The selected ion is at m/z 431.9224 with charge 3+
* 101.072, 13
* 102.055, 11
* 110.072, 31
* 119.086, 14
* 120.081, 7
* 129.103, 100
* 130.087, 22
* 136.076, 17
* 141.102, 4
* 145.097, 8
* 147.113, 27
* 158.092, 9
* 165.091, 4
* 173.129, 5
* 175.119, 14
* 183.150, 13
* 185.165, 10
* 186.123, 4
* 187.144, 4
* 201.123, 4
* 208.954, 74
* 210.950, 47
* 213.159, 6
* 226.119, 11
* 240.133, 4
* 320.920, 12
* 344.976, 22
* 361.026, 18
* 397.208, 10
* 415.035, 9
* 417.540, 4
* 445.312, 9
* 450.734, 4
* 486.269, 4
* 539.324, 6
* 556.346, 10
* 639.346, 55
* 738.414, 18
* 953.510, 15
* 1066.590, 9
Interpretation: KVLSQVGK[+57.0215]SYK, leaning, 75%
Measured neutral mass: 1292.745 Da
Peak annotations: 147.113: y1, 397.208: y3, 639.346: y5, 738.414: y6, 953.510: y8, 1066.590: y9, 556.346: b5, 129.103: y1-H2O, 130.087: y1-NH3, 539.324: b5-NH3, 101.072: immonium Q, 136.076: immonium Y

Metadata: Biological source: Trypanosoma brucei. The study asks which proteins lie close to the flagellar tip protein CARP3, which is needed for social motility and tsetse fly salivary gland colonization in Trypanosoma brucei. Sample details: material: cells; time: bloodstream form. The digest was prepared with trypsin. Which instrument? Q Exactive. Fragment peaks have been charge-reduced to 1+ wherever their charge could be determined.